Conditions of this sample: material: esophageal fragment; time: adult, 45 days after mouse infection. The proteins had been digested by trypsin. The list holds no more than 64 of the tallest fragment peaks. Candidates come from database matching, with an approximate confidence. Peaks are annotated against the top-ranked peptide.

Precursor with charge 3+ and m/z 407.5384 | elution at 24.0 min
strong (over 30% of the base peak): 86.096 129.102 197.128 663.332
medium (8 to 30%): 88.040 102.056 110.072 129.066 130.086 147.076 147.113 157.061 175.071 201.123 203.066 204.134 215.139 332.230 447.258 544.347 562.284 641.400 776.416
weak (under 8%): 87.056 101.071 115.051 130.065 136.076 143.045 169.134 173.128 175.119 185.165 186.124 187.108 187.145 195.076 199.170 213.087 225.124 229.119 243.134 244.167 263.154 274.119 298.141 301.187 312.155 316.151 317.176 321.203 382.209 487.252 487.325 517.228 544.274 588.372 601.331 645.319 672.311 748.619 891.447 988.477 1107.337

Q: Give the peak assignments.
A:
86.096: imm. L/I
88.040: imm. D
102.056: a1
129.102: y1-H2O
130.086: y1-NH3
147.113: y1
173.128: IS-CO internal
175.071: SD-CO internal
186.124: y2-H2O
187.108: y2-NH3
201.123: IS internal
203.066: SD internal
204.134: y2
215.139: a2
225.124: b2-H2O
229.119: DL internal
243.134: b2
298.141: ISD-H2O internal
312.155: b3-H2O
316.151: ISD internal
332.230: y3
447.258: y4
544.274: y5-H2O
562.284: y5
645.319: y6-H2O
663.332: y6
776.416: y7
891.447: y8

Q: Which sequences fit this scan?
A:
1) EISDLTDDKGK	99%